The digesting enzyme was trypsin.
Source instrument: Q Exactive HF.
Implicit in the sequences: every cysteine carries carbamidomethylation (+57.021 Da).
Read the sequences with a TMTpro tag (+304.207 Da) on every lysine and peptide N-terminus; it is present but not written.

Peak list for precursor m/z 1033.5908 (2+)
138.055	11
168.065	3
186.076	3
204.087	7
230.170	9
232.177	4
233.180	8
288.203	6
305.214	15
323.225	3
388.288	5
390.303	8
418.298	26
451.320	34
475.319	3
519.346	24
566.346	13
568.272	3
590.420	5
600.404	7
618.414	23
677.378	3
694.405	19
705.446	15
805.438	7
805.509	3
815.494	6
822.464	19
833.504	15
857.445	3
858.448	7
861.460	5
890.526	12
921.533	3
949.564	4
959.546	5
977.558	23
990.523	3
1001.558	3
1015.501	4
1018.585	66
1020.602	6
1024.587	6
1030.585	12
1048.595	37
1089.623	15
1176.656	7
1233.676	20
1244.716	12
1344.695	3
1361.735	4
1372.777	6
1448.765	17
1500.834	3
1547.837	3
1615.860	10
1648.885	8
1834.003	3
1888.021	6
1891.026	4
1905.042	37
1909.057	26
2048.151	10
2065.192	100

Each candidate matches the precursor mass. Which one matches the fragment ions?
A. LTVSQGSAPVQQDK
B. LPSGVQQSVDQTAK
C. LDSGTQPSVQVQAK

Answer: A

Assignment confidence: very high
Peaks accounted for: 305.214 = whole tag, 390.303 = a1, 418.298 = b1, 451.320 = y1, 519.346 = b2, 566.346 = y2, 568.272 = int PVQQD, 590.420 = a3, 600.404 = b3-H2O, 618.414 = b3, 677.378 = y3-NH3, 694.405 = y3, 705.446 = b4, 805.438 = y4-NH3, 805.509 = a5, 815.494 = b5-H2O, 822.464 = y4, 833.504 = b5, 890.526 = b6, 921.533 = y5, 949.564 = a7, 959.546 = b7-H2O, 977.558 = b7, 1001.558 = y6-NH3, 1018.585 = y6, 1020.602 = a8, 1024.587 = parent-H2O^2, 1030.585 = b8-H2O, 1048.595 = b8, 1089.623 = y7, 1176.656 = y8, 1233.676 = y9, 1244.716 = b10, 1361.735 = y10, 1372.777 = b11, 1448.765 = y11, 1500.834 = b12, 1547.837 = y12, 1615.860 = b13, 1648.885 = y13